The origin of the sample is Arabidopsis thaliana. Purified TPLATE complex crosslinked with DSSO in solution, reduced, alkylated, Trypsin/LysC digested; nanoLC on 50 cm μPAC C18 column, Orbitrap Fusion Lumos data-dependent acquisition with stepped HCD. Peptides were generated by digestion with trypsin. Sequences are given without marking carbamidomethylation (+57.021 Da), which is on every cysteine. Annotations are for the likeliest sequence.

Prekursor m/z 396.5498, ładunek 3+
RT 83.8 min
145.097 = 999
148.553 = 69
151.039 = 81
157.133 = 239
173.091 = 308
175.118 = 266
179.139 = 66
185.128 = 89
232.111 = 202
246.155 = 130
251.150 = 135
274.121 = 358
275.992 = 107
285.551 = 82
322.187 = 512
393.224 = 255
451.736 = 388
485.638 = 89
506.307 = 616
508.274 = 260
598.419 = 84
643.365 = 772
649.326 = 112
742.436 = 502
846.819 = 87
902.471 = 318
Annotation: 175.118 -> y1 +R | 246.155 -> y2 +A | 393.224 -> y3 +F | 506.307 -> y4 +L | 643.365 -> y5 +H | 322.187 -> y5(2+) | 742.436 -> y6 +V | 902.471 -> y7 +C | 451.736 -> y7(2+) | 508.274 -> y8(2+) +L | 173.091 -> b2 +TA | 145.097 -> a2 | 157.133 -> AL-CO internal | 185.128 -> AL internal | 251.150 -> HL internal | 274.121 -> LC internal
Peptide candidates:
1) TALCVHLFAR | 0.99
Mods: only the fixed ones
Formula: C53H86N16O13S
Calculated mass: 1186.6281 Da
Mass error: -0.4 ppm
Backbone bonds with an ion: 8 of 9
Neutral mass: 1186.628 Da
Residues the ladder does not order: T1-A2